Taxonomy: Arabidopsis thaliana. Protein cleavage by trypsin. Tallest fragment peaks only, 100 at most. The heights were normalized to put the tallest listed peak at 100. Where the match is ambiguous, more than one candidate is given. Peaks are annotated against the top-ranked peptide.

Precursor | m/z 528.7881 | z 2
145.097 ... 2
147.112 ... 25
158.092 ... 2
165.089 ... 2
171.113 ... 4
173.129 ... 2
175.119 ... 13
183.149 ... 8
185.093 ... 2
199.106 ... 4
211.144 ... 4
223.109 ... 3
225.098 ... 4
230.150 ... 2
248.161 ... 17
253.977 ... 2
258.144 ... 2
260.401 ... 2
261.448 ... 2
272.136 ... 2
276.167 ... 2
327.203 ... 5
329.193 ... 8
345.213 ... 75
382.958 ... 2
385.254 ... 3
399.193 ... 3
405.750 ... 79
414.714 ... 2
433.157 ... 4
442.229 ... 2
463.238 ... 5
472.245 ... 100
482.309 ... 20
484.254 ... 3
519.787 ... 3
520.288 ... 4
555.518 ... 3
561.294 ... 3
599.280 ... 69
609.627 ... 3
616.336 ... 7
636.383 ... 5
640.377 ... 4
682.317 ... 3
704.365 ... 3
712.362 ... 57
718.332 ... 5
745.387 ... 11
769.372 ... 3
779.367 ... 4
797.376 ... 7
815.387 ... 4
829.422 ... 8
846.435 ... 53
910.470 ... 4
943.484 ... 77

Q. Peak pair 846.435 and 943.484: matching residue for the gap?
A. The residue matching the gap of 97.049 is proline (P), residue mass 97.053.

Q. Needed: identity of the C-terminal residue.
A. K (lysine).

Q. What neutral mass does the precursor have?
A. The calculation (m/z − 1.00728) × 2 returns 1055.562 Da.

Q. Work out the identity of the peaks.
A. y1 +K = 147.112, y2 +T = 248.161, y3 +P = 345.213, y5 +RD = 616.336, y6 +E = 745.387, y7 +T = 846.435, y8 +P = 943.484, y8^2 = 472.245, b2 +IP = 211.144, b6 = 712.362, b8 +PT = 910.470, y2-H2O = 230.150, y3-H2O = 327.203, y4-H2O = 442.229, y7-H2O^2 = 414.714, y8-H2O^2 = 463.238, a2 = 183.149, p-H2O^2 = 519.787, internal-PT-CO = 171.113, internal-PT = 199.106, internal-RD = 272.136, internal-PTER = 484.254, internal-PTERD = 599.280

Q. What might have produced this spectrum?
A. IPTERDPTK, 0.99